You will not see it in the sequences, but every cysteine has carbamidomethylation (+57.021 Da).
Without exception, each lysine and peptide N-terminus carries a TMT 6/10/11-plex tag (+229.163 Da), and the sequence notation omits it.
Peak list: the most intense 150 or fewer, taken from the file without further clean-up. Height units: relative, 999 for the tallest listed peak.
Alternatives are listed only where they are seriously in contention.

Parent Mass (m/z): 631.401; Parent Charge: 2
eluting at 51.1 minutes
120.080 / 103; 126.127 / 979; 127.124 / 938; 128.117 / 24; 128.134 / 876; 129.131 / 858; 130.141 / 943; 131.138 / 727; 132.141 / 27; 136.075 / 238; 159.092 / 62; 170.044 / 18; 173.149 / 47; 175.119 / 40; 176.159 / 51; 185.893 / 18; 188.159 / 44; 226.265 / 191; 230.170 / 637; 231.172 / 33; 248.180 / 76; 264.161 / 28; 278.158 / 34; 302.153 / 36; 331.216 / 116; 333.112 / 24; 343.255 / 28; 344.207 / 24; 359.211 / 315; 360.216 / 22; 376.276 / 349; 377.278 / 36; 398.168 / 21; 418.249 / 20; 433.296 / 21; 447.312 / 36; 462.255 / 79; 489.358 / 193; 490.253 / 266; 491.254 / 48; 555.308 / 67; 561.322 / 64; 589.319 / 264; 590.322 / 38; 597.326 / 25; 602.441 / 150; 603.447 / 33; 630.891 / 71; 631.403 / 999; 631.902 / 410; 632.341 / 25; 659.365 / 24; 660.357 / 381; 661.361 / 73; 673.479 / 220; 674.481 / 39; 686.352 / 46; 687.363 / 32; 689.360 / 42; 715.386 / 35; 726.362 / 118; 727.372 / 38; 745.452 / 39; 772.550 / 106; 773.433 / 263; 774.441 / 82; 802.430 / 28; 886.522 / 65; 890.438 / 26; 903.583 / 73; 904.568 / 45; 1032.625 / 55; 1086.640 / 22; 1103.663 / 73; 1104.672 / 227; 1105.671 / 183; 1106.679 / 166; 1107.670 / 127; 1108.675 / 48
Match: EMVALLK - very high, 99%
Elemental formula: C52[13C]8H106N10[15N]2O14S
Matched intensity: 80%
Bond coverage: 6 of 6
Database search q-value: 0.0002
Neutral mass: 1260.787 Da
Fragment ions: reporter at 126.127; reporter at 127.124; reporter at 128.134; reporter at 129.131; reporter at 130.141; reporter at 131.138; reporter isotope at 132.141; whole tag at 230.170; whole tag isotope at 231.172; int MVA at 302.153; a1 at 331.216; b1 at 359.211; b1 isotope at 360.216; y1 at 376.276; y1 isotope at 377.278; a2 at 462.255; y2 at 489.358; b2 at 490.253; b2 isotope at 491.254; a3 at 561.322; b3 at 589.319; b3 isotope at 590.322; y3 at 602.441; y3 isotope at 603.447; prec++ at 631.403; prec++ isotope at 631.902; b4 at 660.357; b4 isotope at 661.361; y4 at 673.479; y4 isotope at 674.481; y5 at 772.550; b5 at 773.433; b5 isotope at 774.441; b6 at 886.522; y6 at 903.583

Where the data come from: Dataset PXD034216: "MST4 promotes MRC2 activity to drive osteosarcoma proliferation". The sample is from Homo sapiens. The sample: strain: SaOS-2; material: osteosarcoma cells; tmt mix: MST4 overexpression and empty vector control, three replicates each. Protease for the digest: trypsin. The fragmentation method was HCD, and the measurements were made on Orbitrap Fusion.